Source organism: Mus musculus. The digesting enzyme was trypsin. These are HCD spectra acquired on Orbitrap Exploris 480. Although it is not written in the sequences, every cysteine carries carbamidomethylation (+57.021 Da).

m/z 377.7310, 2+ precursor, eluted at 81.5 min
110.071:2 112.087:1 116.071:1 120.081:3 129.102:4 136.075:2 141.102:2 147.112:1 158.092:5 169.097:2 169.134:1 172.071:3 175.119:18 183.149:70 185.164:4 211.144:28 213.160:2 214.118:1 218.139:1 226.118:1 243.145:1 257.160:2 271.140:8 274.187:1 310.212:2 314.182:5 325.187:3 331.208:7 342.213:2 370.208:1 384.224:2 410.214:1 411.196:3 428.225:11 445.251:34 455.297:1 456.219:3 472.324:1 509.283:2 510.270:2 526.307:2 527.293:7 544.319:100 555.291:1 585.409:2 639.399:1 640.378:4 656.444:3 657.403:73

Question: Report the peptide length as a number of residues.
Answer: It has 7 residues.

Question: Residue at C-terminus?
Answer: Arginine [R].

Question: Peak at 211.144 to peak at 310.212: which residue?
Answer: The peaks are 99.068 apart, matching valine (V) with residue mass 99.068.

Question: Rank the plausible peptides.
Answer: PLVNGVR (very high)

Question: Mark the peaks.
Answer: R-NH3 immonium 112.087, y1-NH3 158.092, internal NG 172.071, y1 175.119, a2 183.149, internal LV-CO 185.164, b2 211.144, internal LV 213.160, internal VN 214.118, y2-NH3 257.160, internal VNG 271.140, y2 274.187, b3 310.212, y3-NH3 314.182, y3 331.208, internal VNGV 370.208, internal LVNG 384.224, y4-NH3 428.225, y4 445.251, y5-NH3 527.293, y5 544.319, y6-NH3 640.378, y6 657.403